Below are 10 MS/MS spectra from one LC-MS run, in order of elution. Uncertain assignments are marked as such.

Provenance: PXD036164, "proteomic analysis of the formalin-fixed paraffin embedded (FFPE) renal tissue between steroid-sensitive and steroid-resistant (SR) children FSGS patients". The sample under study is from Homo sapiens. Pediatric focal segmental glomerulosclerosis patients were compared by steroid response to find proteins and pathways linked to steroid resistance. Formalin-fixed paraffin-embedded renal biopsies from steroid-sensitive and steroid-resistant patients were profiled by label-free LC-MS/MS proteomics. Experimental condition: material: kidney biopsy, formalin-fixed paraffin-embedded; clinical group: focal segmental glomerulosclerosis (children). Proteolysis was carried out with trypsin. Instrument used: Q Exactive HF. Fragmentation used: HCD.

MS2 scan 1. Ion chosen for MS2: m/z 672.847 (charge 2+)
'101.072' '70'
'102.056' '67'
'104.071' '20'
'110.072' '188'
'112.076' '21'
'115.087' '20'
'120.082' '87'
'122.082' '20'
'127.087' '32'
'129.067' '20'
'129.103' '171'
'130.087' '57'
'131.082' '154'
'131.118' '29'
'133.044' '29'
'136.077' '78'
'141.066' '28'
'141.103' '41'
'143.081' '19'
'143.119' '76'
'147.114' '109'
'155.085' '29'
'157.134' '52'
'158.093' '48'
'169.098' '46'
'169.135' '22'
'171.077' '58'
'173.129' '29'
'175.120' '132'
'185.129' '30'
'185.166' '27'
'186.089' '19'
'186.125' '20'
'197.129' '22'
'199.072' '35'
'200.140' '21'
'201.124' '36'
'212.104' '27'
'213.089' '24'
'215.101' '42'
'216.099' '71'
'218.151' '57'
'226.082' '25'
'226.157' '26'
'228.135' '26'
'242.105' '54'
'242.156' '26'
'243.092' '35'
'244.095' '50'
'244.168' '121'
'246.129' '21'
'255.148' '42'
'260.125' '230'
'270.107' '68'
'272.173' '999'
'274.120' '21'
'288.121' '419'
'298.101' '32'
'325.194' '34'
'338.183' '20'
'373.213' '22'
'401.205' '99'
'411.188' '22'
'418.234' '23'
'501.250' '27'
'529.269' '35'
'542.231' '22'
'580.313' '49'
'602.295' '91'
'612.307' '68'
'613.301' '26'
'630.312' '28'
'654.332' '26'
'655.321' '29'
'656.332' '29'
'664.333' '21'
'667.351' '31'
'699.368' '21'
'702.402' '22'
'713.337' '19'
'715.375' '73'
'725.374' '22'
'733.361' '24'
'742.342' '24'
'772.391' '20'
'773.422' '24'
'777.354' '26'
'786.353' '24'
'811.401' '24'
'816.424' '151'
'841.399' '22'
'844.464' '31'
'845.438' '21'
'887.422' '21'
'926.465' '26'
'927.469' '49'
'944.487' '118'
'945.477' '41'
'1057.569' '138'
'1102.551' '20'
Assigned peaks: 272.173 -> y2; 288.121 -> b2; 260.125 -> a2; 131.082 -> a1; 816.424 -> y7; 1057.569 -> y9; 175.120 -> y1; 944.487 -> y8; 401.205 -> b3; 602.295 -> y5; 715.375 -> y6; 216.099 -> internal TN; 101.072 -> immonium Q; 612.307 -> b5-H2O; 270.107 -> b2-H2O; 102.056 -> immonium E; 927.469 -> y8-NH3; 158.093 -> y1-NH3; 255.148 -> y2-NH3; 529.269 -> b4; 630.312 -> b5; 501.250 -> y4; 926.465 -> y8-H2O; 213.089 -> internal DP; 373.213 -> a3; 664.333 -> precursor-NH3++
ID: (cam)-TELQTITNDPR
Reliability: weak
Other contenders: TE(cam)LQTITNDPR - very weak
The doubt is over which residue is modified.

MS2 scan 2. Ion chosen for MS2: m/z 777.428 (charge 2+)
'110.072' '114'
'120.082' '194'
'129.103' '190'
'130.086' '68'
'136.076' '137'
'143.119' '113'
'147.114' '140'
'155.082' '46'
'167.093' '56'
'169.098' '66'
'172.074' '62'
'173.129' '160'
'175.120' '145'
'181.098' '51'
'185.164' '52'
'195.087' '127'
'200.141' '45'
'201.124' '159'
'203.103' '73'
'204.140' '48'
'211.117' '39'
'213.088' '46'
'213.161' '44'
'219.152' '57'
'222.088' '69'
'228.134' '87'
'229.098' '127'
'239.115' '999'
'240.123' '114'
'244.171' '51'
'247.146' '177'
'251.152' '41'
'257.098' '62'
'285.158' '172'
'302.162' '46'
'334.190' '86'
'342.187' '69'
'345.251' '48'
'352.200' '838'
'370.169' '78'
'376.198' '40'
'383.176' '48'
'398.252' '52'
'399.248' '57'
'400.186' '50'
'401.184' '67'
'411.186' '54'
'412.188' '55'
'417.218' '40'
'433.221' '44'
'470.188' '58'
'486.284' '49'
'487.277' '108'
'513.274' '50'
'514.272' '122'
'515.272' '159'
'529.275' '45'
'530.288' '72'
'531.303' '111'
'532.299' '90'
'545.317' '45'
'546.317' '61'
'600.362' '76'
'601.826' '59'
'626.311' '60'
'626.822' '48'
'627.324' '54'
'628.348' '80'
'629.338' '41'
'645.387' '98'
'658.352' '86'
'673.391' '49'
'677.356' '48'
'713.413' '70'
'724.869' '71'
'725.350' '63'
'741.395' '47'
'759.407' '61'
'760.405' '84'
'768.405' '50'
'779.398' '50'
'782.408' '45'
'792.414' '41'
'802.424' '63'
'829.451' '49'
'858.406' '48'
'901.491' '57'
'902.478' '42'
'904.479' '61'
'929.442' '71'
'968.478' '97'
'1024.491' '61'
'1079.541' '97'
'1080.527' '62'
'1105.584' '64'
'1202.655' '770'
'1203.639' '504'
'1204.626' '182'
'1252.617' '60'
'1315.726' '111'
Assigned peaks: 239.115 -> b2; 352.200 -> b3; 1202.655 -> y11; 120.082 -> immonium F; 129.103 -> y1-H2O; 147.114 -> y1; 110.072 -> immonium H; 1315.726 -> y12; 334.190 -> b3-H2O; 130.086 -> y1-NH3; 1105.584 -> y10; 802.424 -> y7; 1080.527 -> b10; 601.826 -> y11++; 901.491 -> y8; 768.405 -> precursor-H2O++; 673.391 -> y6; 211.117 -> a2
ID: THLPGFVEQAE(me)ALK
Reliability: weak
Other contenders: THLPGFVE(me)QAEALK - very weak
The doubt is over which residue is modified.

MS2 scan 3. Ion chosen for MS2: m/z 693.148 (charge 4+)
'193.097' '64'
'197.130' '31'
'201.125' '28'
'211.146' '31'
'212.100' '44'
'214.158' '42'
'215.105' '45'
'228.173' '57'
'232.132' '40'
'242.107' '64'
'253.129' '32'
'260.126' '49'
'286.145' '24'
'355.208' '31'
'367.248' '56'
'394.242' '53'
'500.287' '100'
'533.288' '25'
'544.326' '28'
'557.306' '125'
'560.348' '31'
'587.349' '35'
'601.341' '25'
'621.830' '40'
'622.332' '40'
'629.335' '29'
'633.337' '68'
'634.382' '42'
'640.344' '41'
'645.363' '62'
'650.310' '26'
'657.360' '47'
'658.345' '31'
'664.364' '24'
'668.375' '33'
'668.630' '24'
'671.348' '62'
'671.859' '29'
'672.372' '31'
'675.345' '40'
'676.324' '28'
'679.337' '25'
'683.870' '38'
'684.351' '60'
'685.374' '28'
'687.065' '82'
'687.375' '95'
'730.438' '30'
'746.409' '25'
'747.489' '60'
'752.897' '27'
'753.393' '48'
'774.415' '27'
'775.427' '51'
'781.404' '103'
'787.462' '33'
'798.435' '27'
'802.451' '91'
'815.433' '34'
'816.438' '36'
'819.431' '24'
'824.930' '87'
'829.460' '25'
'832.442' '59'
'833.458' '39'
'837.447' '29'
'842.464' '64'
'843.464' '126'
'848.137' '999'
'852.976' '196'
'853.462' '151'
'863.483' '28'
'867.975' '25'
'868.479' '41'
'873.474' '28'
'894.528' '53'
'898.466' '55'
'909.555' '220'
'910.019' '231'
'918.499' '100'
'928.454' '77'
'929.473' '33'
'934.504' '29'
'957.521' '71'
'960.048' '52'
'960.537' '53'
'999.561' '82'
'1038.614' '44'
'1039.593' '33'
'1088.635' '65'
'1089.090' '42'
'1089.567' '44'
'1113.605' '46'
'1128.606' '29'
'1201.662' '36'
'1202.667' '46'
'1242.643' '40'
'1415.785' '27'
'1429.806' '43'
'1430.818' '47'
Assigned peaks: none made
ID: no confident match

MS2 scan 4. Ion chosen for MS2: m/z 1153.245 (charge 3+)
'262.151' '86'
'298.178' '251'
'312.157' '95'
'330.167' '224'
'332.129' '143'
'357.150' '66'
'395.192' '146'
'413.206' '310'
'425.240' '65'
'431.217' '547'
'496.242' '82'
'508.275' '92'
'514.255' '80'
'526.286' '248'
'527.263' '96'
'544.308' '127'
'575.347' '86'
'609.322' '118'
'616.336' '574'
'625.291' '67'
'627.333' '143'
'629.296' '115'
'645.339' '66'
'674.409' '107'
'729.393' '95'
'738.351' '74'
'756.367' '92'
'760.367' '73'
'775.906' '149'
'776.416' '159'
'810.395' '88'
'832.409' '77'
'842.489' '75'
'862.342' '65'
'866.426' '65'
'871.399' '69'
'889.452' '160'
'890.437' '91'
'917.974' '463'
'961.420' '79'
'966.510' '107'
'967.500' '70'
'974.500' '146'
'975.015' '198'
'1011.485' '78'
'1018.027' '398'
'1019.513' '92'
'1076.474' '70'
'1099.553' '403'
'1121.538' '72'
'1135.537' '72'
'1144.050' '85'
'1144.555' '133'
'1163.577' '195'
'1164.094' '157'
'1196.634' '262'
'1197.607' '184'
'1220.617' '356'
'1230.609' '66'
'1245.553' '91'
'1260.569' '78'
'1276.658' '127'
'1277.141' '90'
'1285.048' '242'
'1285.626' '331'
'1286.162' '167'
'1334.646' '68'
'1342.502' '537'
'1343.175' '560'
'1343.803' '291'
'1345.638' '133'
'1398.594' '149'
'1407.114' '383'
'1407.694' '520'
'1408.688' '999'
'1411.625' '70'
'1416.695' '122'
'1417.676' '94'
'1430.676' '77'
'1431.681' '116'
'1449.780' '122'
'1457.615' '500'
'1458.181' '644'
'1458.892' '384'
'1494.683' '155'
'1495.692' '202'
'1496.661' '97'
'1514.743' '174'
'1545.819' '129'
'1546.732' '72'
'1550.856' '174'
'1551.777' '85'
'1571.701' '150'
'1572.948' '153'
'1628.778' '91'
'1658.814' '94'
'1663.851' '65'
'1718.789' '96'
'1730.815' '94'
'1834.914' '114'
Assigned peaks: 1408.688 -> y12; 431.217 -> b4; 917.974 -> y16++; 1099.553 -> y19++; 1018.027 -> y18++; 1220.617 -> y21++; 413.206 -> b4-H2O; 1196.634 -> y10; 298.178 -> b3-H2O; 526.286 -> b5-H2O; 1163.577 -> y20++; 889.452 -> y15++; 775.906 -> y13++; 974.500 -> y17++; 627.333 -> b6-H2O; 544.308 -> b5; 1834.914 -> y16; 674.409 -> y6; 966.510 -> y8; 756.367 -> b7-H2O; 575.347 -> y5; 262.151 -> y2; 1260.569 -> b11; 871.399 -> b8-H2O; 645.339 -> b6; 1663.851 -> y14
ID: TTIDLTEDENQYSIGNLK(me)PDTEYEVSLISR
Reliability: strong
PTMs: methylation on K18 | Monoisotopic mass: 3456.6784 Da | Share of listed intensity explained: 34% | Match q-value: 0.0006 | From protein: Tenascin (TNC, P24821) | Species: Homo sapiens

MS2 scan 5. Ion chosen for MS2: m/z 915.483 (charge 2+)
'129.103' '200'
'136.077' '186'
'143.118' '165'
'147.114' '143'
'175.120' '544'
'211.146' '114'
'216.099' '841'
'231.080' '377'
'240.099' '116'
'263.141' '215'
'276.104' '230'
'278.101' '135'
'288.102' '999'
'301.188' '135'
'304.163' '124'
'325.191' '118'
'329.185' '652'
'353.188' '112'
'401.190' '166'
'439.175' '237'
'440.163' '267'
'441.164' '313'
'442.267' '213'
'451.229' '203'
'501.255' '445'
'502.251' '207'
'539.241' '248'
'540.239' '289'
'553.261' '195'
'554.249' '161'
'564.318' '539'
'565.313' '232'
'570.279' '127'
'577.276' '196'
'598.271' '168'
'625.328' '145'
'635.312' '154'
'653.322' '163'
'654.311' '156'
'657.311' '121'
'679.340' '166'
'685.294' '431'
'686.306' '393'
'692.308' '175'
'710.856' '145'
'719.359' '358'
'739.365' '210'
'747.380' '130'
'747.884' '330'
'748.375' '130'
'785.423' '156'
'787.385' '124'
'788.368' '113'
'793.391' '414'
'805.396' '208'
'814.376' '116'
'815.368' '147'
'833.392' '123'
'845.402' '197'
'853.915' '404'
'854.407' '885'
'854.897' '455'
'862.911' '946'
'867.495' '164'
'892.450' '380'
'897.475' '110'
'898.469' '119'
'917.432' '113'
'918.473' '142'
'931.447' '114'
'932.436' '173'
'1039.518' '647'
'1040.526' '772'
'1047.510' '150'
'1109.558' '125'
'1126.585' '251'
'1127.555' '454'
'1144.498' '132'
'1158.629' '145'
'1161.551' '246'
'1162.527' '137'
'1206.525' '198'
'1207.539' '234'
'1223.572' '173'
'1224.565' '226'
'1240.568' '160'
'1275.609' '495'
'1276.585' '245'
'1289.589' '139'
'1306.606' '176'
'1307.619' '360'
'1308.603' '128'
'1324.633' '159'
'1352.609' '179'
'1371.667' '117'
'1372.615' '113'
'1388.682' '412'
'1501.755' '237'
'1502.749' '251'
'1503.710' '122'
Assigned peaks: 216.099 -> b2; 329.185 -> b3; 175.120 -> y1; 1275.609 -> y10; 1388.682 -> y11; 1502.749 -> y12 13C; 1161.551 -> y9; 1501.755 -> y12; 442.267 -> b4; 805.396 -> y6; 451.229 -> y7-NH3++; 577.276 -> y4; 692.308 -> y5; 1047.510 -> y8; 918.473 -> y7; 301.188 -> a3; 304.163 -> y2; 787.385 -> y6-H2O; 1371.667 -> y11-NH3; 788.368 -> y6-NH3
ID: (cam)-TGIILNNELLDLC(cam)ER
Reliability: moderate

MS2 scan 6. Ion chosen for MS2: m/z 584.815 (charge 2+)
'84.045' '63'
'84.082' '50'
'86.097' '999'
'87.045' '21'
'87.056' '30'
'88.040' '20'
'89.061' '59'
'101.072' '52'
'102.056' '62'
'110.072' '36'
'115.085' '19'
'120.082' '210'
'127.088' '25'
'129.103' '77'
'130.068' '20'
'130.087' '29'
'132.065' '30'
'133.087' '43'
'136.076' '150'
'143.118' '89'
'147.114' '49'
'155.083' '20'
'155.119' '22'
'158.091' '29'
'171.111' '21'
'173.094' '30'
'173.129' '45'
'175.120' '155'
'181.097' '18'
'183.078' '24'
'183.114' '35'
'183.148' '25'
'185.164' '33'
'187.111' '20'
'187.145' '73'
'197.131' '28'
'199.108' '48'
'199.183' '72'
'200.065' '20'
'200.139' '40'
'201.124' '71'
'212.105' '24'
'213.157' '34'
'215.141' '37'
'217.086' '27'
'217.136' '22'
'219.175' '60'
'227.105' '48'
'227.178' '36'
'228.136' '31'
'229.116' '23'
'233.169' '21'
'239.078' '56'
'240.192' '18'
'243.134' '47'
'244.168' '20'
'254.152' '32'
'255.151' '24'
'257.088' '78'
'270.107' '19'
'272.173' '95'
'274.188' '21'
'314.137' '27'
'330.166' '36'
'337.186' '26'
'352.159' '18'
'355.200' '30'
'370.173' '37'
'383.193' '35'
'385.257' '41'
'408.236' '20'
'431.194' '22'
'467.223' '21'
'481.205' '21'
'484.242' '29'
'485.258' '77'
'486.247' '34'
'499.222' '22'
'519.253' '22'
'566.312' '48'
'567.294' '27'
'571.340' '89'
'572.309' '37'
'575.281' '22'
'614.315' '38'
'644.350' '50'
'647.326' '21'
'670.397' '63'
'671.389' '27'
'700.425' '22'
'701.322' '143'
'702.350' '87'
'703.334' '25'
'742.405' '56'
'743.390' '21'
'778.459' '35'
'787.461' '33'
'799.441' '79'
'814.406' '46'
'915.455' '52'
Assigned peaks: 86.097 -> immonium L/I; 175.120 -> y1; 272.173 -> y2; 571.340 -> y4; 799.441 -> y6; 257.088 -> b3; 670.397 -> y5; 84.045 -> immonium E-H2O; 102.056 -> immonium E; 239.078 -> b3-H2O; 385.257 -> y3; 370.173 -> b4; 228.136 -> internal GGL; 87.056 -> immonium N; 158.091 -> y1-NH3; 499.222 -> b5; 481.205 -> b5-H2O; 200.065 -> b2; 352.159 -> b4-H2O
ID: (fo)-NGGLEVWLPR
Reliability: strong
PTMs: formylation on the N-terminus | Monoisotopic mass: 1167.6037 Da | Share of listed intensity explained: 38% | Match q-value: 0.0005 | From protein: Solute carrier family 22 member 6 (SLC22A6, Q4U2R8) | Species: Homo sapiens

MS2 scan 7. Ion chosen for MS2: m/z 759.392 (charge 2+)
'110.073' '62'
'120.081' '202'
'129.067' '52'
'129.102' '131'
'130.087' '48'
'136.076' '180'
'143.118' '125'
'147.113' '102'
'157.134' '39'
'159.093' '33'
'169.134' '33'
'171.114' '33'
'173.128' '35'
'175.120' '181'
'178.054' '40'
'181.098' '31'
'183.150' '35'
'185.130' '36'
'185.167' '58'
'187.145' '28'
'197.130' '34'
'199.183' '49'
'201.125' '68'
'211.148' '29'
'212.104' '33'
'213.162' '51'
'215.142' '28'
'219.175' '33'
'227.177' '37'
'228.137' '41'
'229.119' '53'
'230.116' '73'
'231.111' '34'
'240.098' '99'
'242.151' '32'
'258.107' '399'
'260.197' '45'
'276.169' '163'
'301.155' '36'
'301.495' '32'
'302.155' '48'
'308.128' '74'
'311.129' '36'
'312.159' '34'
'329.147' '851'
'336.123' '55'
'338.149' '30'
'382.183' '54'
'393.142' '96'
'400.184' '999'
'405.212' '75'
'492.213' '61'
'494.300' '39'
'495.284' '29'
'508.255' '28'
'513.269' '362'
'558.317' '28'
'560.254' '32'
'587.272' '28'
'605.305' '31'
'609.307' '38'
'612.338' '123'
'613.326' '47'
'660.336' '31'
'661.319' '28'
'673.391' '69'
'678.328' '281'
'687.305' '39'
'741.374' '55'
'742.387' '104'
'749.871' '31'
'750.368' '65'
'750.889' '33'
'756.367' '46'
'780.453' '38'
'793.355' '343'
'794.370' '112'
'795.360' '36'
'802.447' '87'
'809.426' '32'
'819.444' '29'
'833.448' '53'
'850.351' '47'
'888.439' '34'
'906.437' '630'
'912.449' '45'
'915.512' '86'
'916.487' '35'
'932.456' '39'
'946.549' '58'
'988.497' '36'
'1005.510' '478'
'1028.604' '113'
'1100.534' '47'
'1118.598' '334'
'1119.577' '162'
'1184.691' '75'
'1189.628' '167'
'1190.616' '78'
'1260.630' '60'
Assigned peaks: 400.184 -> b4; 329.147 -> b3; 906.437 -> y7; 1005.510 -> y8; 258.107 -> b2; 513.269 -> b5; 793.355 -> y6; 1118.598 -> y9; 678.328 -> y5; 175.120 -> y1; 1189.628 -> y10; 276.169 -> y2; 612.338 -> b6; 240.098 -> b2-H2O; 405.212 -> y3; 230.116 -> a2; 201.125 -> internal LD-CO; 185.167 -> internal LV-CO; 229.119 -> internal LD; 213.162 -> internal LV; 157.134 -> internal AL-CO; 185.130 -> internal AL; 301.155 -> a3; 888.439 -> y7-H2O
ID: (fo)-TQAALVLDC(cam)LETR
Reliability: strong
PTMs: formylation on the N-terminus and carbamidomethylation on C9 | Monoisotopic mass: 1516.7555 Da | Share of listed intensity explained: 59% | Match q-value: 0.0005 | From protein: Formimidoyltransferase-cyclodeaminase (FTCD, O95954) | Species: Homo sapiens

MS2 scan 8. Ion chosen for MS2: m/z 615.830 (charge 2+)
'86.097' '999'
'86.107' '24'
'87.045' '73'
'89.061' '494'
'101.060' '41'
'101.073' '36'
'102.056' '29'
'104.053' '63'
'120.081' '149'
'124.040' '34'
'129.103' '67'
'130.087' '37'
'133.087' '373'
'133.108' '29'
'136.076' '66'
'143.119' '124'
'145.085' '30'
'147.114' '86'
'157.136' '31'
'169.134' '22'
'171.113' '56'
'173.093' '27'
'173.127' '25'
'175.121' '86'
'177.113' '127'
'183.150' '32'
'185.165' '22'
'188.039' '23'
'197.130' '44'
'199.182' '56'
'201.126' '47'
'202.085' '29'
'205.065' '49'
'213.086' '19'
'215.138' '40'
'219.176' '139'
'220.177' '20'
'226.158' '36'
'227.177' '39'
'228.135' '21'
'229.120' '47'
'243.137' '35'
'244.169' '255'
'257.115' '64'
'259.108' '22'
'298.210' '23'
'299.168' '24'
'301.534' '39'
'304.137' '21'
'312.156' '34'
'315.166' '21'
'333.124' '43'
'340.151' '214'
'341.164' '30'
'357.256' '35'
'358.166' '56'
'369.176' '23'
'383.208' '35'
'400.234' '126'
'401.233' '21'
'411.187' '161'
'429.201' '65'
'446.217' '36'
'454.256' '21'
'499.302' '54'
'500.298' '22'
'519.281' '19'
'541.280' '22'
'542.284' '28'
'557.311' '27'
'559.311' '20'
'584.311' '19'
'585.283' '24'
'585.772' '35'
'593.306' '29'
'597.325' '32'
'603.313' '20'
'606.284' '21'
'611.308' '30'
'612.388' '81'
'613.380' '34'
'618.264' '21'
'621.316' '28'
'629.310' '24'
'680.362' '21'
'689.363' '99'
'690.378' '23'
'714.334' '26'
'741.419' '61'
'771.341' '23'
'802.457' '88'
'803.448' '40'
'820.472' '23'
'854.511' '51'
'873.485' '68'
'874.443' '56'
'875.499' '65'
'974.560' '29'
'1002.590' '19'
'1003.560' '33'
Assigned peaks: 86.097 -> immonium L/I; 244.169 -> y2; 340.151 -> b3-H2O; 411.187 -> b4-H2O; 689.363 -> y6; 802.457 -> y7; 147.114 -> y1; 873.485 -> y8; 129.103 -> y1-H2O; 429.201 -> b4; 257.115 -> b2; 104.053 -> immonium M; 358.166 -> b3; 229.120 -> a2; 333.124 -> internal SNM; 130.087 -> y1-NH3; 226.158 -> y2-H2O; 357.256 -> y3; 611.308 -> b6-H2O; 974.560 -> y9; 542.284 -> b5; 629.310 -> b6; 315.166 -> internal LSN
ID: (fo)-DLTALSNMLPK
Reliability: strong
PTMs: formylation on the N-terminus | Monoisotopic mass: 1229.6326 Da | Share of listed intensity explained: 40% | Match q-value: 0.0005 | From protein: Aminopeptidase N (ANPEP, P15144) | Species: Homo sapiens

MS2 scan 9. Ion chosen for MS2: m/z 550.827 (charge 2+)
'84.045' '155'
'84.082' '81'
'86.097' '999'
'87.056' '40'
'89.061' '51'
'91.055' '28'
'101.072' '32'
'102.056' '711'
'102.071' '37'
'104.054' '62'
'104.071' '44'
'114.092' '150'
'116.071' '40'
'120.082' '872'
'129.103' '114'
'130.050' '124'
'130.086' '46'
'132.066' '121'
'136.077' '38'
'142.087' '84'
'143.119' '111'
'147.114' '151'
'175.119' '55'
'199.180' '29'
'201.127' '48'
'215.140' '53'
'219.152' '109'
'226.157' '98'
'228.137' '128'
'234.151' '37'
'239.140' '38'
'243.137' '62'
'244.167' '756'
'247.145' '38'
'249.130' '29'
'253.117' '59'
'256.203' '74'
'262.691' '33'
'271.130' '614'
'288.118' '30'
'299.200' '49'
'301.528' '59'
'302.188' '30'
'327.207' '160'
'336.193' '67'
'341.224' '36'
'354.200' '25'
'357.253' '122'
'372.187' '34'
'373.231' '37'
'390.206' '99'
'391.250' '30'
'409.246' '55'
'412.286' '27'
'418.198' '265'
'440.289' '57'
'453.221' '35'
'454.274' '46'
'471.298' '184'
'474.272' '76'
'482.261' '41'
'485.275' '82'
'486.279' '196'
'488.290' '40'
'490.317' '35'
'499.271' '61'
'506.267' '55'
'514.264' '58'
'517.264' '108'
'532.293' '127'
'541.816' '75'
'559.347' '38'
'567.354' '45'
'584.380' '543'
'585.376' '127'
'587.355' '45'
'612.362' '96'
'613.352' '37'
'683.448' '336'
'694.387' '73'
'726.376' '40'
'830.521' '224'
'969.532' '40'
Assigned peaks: 86.097 -> immonium L/I; 120.082 -> immonium F; 244.167 -> y2; 102.056 -> immonium E; 271.130 -> b2; 584.380 -> y5; 683.448 -> y6; 418.198 -> b3; 830.521 -> y7; 471.298 -> y4; 327.207 -> internal VLN; 84.045 -> immonium E-H2O; 147.114 -> y1; 114.092 -> a1; 228.137 -> internal LN; 357.253 -> y3; 129.103 -> y1-H2O; 219.152 -> internal FV-CO; 517.264 -> b4; 390.206 -> a3; 226.157 -> y2-H2O; 142.087 -> b1; 84.082 -> immonium K-NH3; 474.272 -> internal FVLN; 541.816 -> precursor-H2O++; 243.137 -> a2; 253.117 -> b2-H2O; 440.289 -> internal VLNL; 454.274 -> y4-NH3; 130.086 -> y1-NH3; 567.354 -> y5-NH3; 726.376 -> b6-H2O; 87.056 -> immonium N; 247.145 -> internal FV
ID: (fo)-IEFVLNLPK
Reliability: strong
PTMs: formylation on the N-terminus | Monoisotopic mass: 1099.6277 Da | Share of listed intensity explained: 74% | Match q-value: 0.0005

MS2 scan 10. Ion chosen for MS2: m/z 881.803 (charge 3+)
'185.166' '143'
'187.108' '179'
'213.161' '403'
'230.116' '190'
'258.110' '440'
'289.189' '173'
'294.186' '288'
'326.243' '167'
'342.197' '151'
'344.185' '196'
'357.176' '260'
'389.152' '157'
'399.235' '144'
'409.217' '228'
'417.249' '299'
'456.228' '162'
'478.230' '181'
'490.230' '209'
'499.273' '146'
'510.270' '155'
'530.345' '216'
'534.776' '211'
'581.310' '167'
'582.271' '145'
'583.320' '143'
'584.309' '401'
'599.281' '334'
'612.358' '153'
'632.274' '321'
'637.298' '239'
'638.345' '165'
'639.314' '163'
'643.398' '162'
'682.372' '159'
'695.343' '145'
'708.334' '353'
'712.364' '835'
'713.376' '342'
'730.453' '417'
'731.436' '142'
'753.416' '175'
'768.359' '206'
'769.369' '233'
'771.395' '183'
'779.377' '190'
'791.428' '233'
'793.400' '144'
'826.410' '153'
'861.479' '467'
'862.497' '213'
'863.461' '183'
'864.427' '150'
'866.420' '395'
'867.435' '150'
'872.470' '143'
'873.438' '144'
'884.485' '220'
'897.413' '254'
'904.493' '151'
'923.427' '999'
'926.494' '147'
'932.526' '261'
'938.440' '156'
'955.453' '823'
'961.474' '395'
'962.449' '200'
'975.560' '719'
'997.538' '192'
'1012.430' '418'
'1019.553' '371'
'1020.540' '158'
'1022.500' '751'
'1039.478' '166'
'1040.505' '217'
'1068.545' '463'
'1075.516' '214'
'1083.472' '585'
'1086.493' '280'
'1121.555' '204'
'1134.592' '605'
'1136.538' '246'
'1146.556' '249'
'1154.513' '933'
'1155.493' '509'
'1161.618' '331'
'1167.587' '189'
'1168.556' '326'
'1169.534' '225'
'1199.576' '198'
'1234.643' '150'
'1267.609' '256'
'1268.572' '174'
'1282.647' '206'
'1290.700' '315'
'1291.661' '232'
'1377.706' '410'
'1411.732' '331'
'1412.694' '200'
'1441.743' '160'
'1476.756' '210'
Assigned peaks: 712.364 -> b6; 955.453 -> b9; 1134.592 -> y11; 861.479 -> y8; 1068.545 -> b10; 258.110 -> b2; 730.453 -> y7; 1377.706 -> y14; 1019.553 -> y10; 599.281 -> b5; 417.249 -> y4; 932.526 -> y9; 357.176 -> b3; 769.369 -> b7; 1476.756 -> y15; 230.116 -> a2; 1167.587 -> b11; 289.189 -> y3; 938.440 -> b9-NH3; 826.410 -> b8; 695.343 -> b6-NH3; 399.235 -> y4-H2O
ID: (cam)-AEVQNLGGELVVSGVDSAMSLIQAAK
Reliability: weak
Other contenders: AE(cam)VQNLGGELVVSGVDSAMSLIQAAK - very weak
The doubt is over which residue is modified.